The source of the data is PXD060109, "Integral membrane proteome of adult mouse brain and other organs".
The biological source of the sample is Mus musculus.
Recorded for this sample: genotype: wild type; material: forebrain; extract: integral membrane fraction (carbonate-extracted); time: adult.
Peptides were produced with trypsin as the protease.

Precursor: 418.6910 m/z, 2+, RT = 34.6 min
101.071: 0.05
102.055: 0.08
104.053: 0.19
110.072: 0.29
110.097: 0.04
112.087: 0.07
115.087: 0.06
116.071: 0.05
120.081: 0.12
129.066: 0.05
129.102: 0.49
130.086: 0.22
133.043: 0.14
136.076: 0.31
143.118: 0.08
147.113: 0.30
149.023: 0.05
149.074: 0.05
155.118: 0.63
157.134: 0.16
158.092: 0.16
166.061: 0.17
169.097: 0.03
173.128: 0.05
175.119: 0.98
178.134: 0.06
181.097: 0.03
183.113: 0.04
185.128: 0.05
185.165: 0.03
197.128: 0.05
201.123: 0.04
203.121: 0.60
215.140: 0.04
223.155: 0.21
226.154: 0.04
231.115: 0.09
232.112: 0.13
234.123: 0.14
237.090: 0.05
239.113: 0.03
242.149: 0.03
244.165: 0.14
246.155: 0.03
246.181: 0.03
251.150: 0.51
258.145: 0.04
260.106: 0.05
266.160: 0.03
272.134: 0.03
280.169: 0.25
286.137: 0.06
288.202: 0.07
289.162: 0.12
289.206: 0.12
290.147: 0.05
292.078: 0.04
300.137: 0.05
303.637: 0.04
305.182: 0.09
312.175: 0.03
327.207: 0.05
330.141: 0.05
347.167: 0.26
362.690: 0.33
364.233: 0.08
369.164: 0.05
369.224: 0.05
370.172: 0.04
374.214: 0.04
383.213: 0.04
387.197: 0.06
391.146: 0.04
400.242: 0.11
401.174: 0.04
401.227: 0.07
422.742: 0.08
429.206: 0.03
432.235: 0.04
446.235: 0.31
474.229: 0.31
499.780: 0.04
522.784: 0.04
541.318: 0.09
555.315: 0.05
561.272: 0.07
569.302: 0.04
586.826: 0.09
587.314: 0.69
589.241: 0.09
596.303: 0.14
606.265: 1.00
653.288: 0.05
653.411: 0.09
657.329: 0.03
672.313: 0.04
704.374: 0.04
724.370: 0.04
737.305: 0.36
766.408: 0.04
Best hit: VMC[Carbamidomethyl]VGDR [high]
Modified residues: carbamidomethylation on C3; Chemical formula: C32H57N11O11S2; Share of listed intensity explained: 33%; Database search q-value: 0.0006; Order taken from the database: none
Ion assignments: 104.053: Imm-M, 112.087: Imm-R-NH3, 133.043: Imm-C(cam), 158.092: y1-NH3, 175.119: y1, 203.121: a2, 231.115: b2, 272.134: y2-H2O, 290.147: y2, 303.637: y5++, 330.141: y3-NH3, 347.167: y3, 391.146: b3, 429.206: y4-NH3, 446.235: y4, 589.241: y5-NH3, 606.265: y5, 737.305: y6
Probably mixed in: LHISPDR, charge 2, m/z 419.23; its peaks: 251.150: b2, 364.233: b3, 387.197: y3, 474.229: y4, 587.314: y5, 724.370: y6